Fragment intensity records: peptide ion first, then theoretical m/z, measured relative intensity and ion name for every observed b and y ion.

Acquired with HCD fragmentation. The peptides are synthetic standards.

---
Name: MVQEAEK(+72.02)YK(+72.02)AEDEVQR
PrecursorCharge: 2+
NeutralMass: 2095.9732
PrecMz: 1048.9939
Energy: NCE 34
mass_to_charge: [175.12, 231.12, 303.18, 359.17, 402.25, 488.22, 531.29, 559.25, 646.32, 688.30, 775.36, 846.40, 869.91, 888.41, 1046.51, 1051.48, 1209.57, 1409.69, 1538.73, 1609.77, 1738.81, 1866.87]
h: [377, 196, 182, 357, 208, 146, 459, 70, 289, 71, 353, 874, 84, 62, 820, 40, 1000, 542, 363, 387, 187, 44]
assignment: ["y1", "b2", "y2", "b3", "y3", "b4", "y4", "b5", "y5", "b6", "y6", "y7", "y13²⁺", "b7", "y8", "b8", "y9", "y10", "y11", "y12", "y13", "y14"]

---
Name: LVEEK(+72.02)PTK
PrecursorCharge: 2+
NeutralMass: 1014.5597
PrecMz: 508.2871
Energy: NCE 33
mass_to_charge: [147.11, 213.16, 248.16, 273.17, 336.18, 342.20, 345.21, 451.75, 471.24, 545.33, 671.36, 674.37, 803.41, 902.48]
h: [88, 216, 82, 3, 2, 12, 724, 14, 6, 226, 5, 177, 1000, 262]
assignment: ["y1", "b2", "y2", "y4²⁺", "b5²⁺", "b3", "y3", "y7²⁺", "b4", "y4", "b5", "y5", "y6", "y7"]

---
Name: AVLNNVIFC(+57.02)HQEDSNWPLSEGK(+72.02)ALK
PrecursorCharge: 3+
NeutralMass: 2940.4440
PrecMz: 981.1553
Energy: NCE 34
mass_to_charge: [147.11, 171.11, 260.20, 284.20, 331.23, 398.24, 507.80, 512.28, 588.37, 600.83, 611.35, 717.41, 804.45, 917.53, 1014.58, 1113.03, 1200.66, 1401.74]
h: [200, 262, 88, 58, 114, 56, 59, 73, 219, 47, 82, 76, 296, 165, 1000, 49, 122, 59]
assignment: ["y1", "b2", "y2", "b3", "y3", "b4", "y9²⁺", "b5", "y5", "y10²⁺", "b6", "y6", "y7", "y8", "y9", "b19²⁺", "y10", "y12"]

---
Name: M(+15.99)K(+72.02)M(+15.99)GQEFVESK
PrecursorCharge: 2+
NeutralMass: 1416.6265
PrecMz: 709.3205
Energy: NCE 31
mass_to_charge: [147.11, 234.14, 348.16, 363.19, 462.26, 478.70, 495.19, 535.74, 609.32, 635.80, 636.27, 738.37, 809.32, 866.43, 923.45, 956.39, 1055.45, 1070.48, 1270.60, 1271.53]
h: [449, 1000, 603, 491, 342, 31, 192, 33, 443, 147, 31, 166, 114, 80, 713, 25, 20, 424, 14, 12]
assignment: ["y1", "y2", "b2", "y3", "y4", "b7²⁺", "b3", "y9²⁺", "y5", "y10²⁺", "b10²⁺", "y6", "b6", "y7", "y8", "b7", "b8", "y9", "y10", "b10"]

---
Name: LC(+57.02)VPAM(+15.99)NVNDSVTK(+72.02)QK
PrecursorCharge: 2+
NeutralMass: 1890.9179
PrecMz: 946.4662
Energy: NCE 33
mass_to_charge: [147.11, 275.17, 475.29, 576.34, 675.40, 676.33, 711.85, 760.37, 762.44, 809.91, 877.46, 991.51, 1090.57, 1204.62, 1351.65, 1422.69, 1519.74, 1618.81]
h: [161, 245, 382, 598, 152, 73, 37, 798, 589, 212, 352, 1000, 354, 427, 176, 180, 809, 52]
assignment: ["y1", "y2", "y3", "y4", "y5", "y11²⁺", "y12²⁺", "y13²⁺", "y6", "y14²⁺", "y7", "y8", "y9", "y10", "y11", "y12", "y13", "y14"]

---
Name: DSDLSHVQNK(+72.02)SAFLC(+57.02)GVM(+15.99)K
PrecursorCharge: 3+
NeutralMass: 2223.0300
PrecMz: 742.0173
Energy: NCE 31
mass_to_charge: [147.11, 203.07, 294.15, 318.09, 393.22, 450.24, 471.23, 518.21, 598.78, 642.30, 655.27, 735.86, 751.35, 754.34, 785.39, 853.92, 882.40, 996.44, 1055.01, 1196.55]
h: [905, 537, 653, 1000, 152, 798, 106, 74, 962, 337, 956, 34, 78, 675, 58, 48, 919, 761, 91, 92]
assignment: ["y1", "b2", "y2", "b3", "y3", "y4", "y8²⁺", "b5", "b10²⁺", "b11²⁺", "b6", "y12²⁺", "b13²⁺", "b7", "y13²⁺", "y14²⁺", "b8", "b9", "y18²⁺", "b10"]

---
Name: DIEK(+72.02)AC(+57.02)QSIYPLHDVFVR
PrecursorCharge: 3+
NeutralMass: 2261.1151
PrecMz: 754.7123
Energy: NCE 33
mass_to_charge: [175.12, 229.12, 274.19, 318.18, 358.16, 386.71, 421.26, 443.25, 491.78, 520.32, 558.28, 573.31, 629.31, 635.35, 673.37, 737.40, 772.41, 885.49, 982.55, 1145.61, 1258.69, 1345.73, 1473.78]
h: [194, 229, 20, 20, 65, 113, 59, 34, 199, 156, 73, 162, 24, 171, 54, 43, 200, 64, 1000, 537, 120, 200, 47]
assignment: ["y1", "b2", "y2", "y5²⁺", "b3", "y6²⁺", "y3", "y7²⁺", "y8²⁺", "y4", "b4", "y9²⁺", "b5", "y5", "y11²⁺", "y12²⁺", "y6", "y7", "y8", "y9", "y10", "y11", "y12"]

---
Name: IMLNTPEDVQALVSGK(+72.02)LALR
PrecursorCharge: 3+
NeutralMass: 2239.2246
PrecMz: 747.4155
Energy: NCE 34
mass_to_charge: [175.12, 245.13, 288.20, 359.24, 472.32, 573.31, 729.46, 816.49, 915.56, 1028.65, 1099.68, 1212.59]
h: [635, 255, 194, 152, 119, 151, 562, 1000, 631, 213, 285, 166]
assignment: ["y1", "b2", "y2", "y3", "y4", "b5", "y6", "y7", "y8", "y9", "y10", "b11"]

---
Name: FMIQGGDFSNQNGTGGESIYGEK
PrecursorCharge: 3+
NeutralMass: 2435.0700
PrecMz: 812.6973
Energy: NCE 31
mass_to_charge: [147.11, 276.16, 279.12, 333.18, 392.20, 413.20, 470.22, 496.24, 520.26, 549.26, 577.28, 609.32, 670.31, 696.36, 749.33, 825.40, 882.42, 901.90, 930.41, 939.44, 983.43, 1040.49, 1079.49, 1097.51, 1211.55, 1225.53, 1339.61, 1396.59, 1453.66]
h: [249, 43, 1000, 426, 156, 3, 31, 496, 93, 23, 32, 56, 5, 294, 136, 53, 371, 6, 22, 520, 25, 102, 102, 248, 86, 36, 37, 7, 6]
assignment: ["y1", "y2", "b2", "y3", "b3", "y7²⁺", "y9²⁺", "y4", "b4", "y11²⁺", "b5", "y5", "y13²⁺", "y6", "b7", "y7", "y8", "y17²⁺", "y18²⁺", "y9", "b9", "y10", "y21²⁺", "y11", "y12", "b11", "y13", "b13", "y14"]